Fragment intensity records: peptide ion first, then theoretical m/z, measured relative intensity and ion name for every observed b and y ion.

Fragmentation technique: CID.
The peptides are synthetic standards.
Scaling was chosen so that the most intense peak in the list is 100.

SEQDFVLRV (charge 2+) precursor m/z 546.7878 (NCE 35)
217.08 10 b2
243.67 3 y4++
274.19 22 y2
345.14 4 b3
387.27 26 y3
438.75 32 y7++
460.17 7 b4
486.34 21 y4
488.25 100 b8++
607.24 9 b5
633.41 12 y5
706.30 11 b6
748.44 20 y6
819.39 12 b7
876.49 23 y7
975.49 3 b8

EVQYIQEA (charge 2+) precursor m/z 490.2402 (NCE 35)
219.10 5 y2
229.12 48 b2
347.16 2 y3
460.24 1 y4
633.32 2 b5
751.36 100 y6
761.38 17 b6
890.43 2 b7

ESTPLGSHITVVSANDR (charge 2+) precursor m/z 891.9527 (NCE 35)
290.15 2 y2
404.19 7 y3
415.18 3 b4
431.22 5 y8++
461.74 3 b9++
475.23 8 y4
528.27 3 b5
556.30 8 y10++
561.79 3 b11++
562.26 34 y5
585.29 2 b6
599.81 5 y11++
611.33 3 b12++
628.32 11 y12++
654.84 2 b13++
661.33 38 y6
672.32 3 b7
684.87 7 y13++
690.36 5 b14++
733.39 87 y14++
747.38 5 b15++
760.39 26 y7
783.92 30 y15++
804.90 10 b16++
809.38 13 b8
827.43 100 y16++
861.44 72 y8
922.46 16 b9
974.53 28 y9
1023.51 7 b10
1111.59 20 y10
1122.58 16 b11
1198.62 10 y11
1221.65 21 b12
1255.64 25 y12
1308.68 3 b13
1368.72 5 y13
1379.72 2 b14
1465.78 7 y14
1608.79 8 b16

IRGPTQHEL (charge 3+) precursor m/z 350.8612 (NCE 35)
132.10 4 y1
261.14 1 y2
263.16 18 b5++
270.19 4 b2
327.21 7 b3
391.20 5 y7++
395.72 5 b7++
398.20 5 y3
460.24 100 b8++
469.25 21 y8++
526.26 14 y4
627.31 4 y5

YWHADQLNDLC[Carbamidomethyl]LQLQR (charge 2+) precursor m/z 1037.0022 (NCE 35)
303.18 1 y2
416.26 5 y3
487.21 13 b3
544.32 7 y4
558.25 5 b4
657.40 9 y5
673.27 13 b5
793.90 4 y13++
801.33 10 b6
817.43 19 y6
862.43 100 y14++
914.42 15 b7
930.52 29 y7
955.47 8 y15++
1028.46 20 b8
1045.55 10 y8
1143.49 17 b9
1159.59 27 y9
1256.57 12 b10
1272.67 17 y10
1400.73 16 y11
1416.60 6 b11
1515.76 19 y12
1529.68 6 b12
1586.80 20 y13
1657.74 6 b13
1723.85 2 y14
1770.83 3 b14
1898.89 3 b15

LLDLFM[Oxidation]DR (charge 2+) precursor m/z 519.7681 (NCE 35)
175.12 1 y1
227.18 26 b2
290.15 3 y2
292.63 2 y4++
342.20 26 b3
406.68 3 y6++
437.18 12 y3
455.29 13 b4
463.23 10 y7++
584.25 45 y4
602.35 5 b5
697.33 18 y5
749.39 2 b6
812.36 100 y6
864.42 1 b7
925.44 4 y7

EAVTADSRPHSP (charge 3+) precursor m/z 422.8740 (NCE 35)
201.09 1 b2
340.68 22 y6++
398.19 35 y7++
401.20 2 b4
433.71 53 y8++
437.21 8 y4
484.23 100 y9++
533.77 14 y10++
569.29 3 y11++
587.27 2 b6

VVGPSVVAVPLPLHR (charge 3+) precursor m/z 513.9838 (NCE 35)
199.14 4 b2
366.73 5 y6++
501.32 1 y9++
522.31 3 y4
642.89 3 y12++
671.40 100 y13++
709.42 3 b8
720.94 3 y14++
732.45 8 y6
808.49 2 b9

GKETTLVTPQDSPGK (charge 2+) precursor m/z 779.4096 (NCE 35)
301.19 8 y3
315.17 4 b3
364.68 2 y7++
365.21 1 b7++
388.22 18 y4
416.21 5 b4
464.26 2 b9++
503.25 3 y5
517.26 4 b5
622.33 1 y12++
629.32 1 b12++
630.35 22 b6
631.30 7 y6
677.85 1 b13++
686.85 2 y13++
706.36 2 b14++
728.36 58 y7
729.41 71 b7
750.90 3 y14++
829.41 100 y8
830.46 61 b8
927.51 1 b9
928.47 65 y9
1041.56 27 y10
1055.57 2 b10
1142.61 14 y11
1170.60 26 b11
1243.65 14 y12
1257.63 10 b12
1354.68 2 b13
1372.70 9 y13
1411.71 2 b14

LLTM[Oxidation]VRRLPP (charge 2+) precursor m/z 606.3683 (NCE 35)
213.12 5 y2
227.18 3 b2
319.71 1 y5++
326.21 6 y3
328.22 2 b3
369.24 10 y6++
442.76 4 y7++
443.77 3 b7++
475.26 21 b4
482.31 47 y4
493.28 80 y8++
500.31 50 b8++
548.84 6 b9++
549.83 47 y9++
574.33 25 b5
638.41 1 y5
730.43 100 b6
884.51 2 y7
886.53 1 b7
985.56 3 y8
999.61 8 b8